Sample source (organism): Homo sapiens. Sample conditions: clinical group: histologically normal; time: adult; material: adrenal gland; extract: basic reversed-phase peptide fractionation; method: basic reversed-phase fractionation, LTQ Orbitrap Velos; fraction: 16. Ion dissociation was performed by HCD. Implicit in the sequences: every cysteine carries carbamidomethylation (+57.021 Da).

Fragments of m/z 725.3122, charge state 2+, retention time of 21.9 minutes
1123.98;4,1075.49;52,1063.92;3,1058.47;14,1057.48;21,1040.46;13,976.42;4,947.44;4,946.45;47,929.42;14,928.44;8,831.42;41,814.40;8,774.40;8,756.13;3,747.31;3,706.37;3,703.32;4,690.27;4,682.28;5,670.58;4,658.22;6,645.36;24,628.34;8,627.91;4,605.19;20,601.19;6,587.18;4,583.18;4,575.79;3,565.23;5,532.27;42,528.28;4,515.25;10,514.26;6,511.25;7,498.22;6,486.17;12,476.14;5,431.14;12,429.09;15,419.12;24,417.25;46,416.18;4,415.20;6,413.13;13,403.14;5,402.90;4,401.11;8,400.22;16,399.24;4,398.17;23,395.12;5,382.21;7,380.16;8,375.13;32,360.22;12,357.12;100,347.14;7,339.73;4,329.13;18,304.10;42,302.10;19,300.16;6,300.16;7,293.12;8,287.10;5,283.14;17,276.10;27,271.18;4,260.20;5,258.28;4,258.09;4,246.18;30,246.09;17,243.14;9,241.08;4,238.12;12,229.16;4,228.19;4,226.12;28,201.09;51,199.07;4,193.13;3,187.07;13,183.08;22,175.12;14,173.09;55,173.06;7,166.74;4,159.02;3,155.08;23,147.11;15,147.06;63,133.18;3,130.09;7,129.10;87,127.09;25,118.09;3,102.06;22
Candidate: (+43.01)-EAMEDGEIDGNKV (98%)
PTMs: carbamylation on the N-terminus | Calculated monoisotopic mass: 1448.6089 Da | Protein match: Nucleolin (NCL, P19338) | Residues: 628-640 | Taxon: Homo sapiens | Order not fixed by the main ion series: A2-M3
Fragment matches: 357.12 (b3-H2O); 1075.49 (y10); 946.45 (y9); 417.25 (y4); 532.27 (y5); 831.42 (y8); 375.13 (b3); 246.18 (y2); 645.36 (y6); 102.06 (Imm-E); 1057.48 (y10-H2O); 302.10 (int. EDG); 400.22 (y4-NH3); 1058.47 (y10-NH3); 929.42 (y9-NH3); 486.17 (b4-H2O); 431.14 (int. EDGE); 360.22 (y3); 515.25 (y5-NH3); 628.34 (y6-NH3); 814.40 (y8-NH3); 774.40 (y7); 928.44 (y9-H2O); 173.06 (b1); 347.14 (a3); 300.16 (int. GEI); 601.19 (b5-H2O); 658.22 (b6-H2O); 514.26 (y5-H2O); 287.10 (int. DGN); 229.16 (y2-NH3); 399.24 (y4-H2O); 118.09 (y1)